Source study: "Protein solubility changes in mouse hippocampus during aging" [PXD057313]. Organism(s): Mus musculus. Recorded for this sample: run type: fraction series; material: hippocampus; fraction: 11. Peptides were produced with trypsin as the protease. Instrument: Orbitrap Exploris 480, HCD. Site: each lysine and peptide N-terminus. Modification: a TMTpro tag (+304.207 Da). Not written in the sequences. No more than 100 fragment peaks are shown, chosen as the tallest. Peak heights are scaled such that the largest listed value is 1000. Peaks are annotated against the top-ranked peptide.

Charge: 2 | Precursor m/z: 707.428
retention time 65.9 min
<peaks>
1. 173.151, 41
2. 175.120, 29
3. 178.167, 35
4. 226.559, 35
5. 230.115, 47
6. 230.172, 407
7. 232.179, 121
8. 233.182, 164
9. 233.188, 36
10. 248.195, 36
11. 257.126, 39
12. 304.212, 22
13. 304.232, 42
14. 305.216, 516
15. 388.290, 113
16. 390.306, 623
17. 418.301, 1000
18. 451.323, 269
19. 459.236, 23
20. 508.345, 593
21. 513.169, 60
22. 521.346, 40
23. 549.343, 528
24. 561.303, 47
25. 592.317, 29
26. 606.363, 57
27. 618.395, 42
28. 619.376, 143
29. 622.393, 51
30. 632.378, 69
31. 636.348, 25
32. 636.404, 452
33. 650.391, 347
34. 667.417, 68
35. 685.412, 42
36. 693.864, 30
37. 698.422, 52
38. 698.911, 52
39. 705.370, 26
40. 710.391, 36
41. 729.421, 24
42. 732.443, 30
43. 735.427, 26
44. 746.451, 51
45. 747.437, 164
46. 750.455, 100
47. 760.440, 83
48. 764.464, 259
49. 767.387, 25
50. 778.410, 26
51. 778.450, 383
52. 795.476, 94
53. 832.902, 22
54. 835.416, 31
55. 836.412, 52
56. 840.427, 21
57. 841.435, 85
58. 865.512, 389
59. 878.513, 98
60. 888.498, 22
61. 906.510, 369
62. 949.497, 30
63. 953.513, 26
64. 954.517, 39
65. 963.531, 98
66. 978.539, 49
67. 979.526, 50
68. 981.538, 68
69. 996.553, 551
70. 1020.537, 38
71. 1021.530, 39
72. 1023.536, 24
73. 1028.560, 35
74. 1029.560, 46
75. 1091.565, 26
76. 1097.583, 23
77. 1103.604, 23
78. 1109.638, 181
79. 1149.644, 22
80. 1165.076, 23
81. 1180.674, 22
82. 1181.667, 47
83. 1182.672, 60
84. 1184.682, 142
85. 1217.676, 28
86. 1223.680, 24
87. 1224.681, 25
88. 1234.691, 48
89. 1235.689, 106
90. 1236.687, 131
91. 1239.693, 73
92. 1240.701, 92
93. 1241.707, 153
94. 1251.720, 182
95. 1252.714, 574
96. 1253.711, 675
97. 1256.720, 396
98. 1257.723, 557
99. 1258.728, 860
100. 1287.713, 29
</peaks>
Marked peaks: 230.115 is internal TQ | 257.126 is internal QQ | 305.216 is tag ion | 390.306 is a1 | 418.301 is b1 | 451.323 is y1 | 508.345 is y2 | 521.346 is a2 | 549.343 is b2 | 618.395 is y3-H2O | 619.376 is y3-NH3 | 622.393 is a3 | 632.378 is b3-H2O | 636.404 is y3 | 650.391 is b3 | 698.422 is precursor-H2O^2 | 698.911 is precursor-NH3^2 | 746.451 is y4-H2O | 747.437 is y4-NH3 | 750.455 is a4 | 760.440 is b4-H2O | 764.464 is y4 | 778.450 is b4 | 865.512 is y5 | 878.513 is a5 | 888.498 is b5-H2O | 906.510 is b5 | 963.531 is b6 | 978.539 is y6-H2O | 979.526 is y6-NH3 | 996.553 is y6
Sequences that fit:
* IMTQQGK (0.99)
Mods: only the fixed ones
Molecular formula: C49[13C]14H110N12[15N]4O17S
Monoisotopic mass: 1412.8307 Da
Intensity explained: 52%
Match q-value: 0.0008
Species: Mus musculus
Order taken from the database: none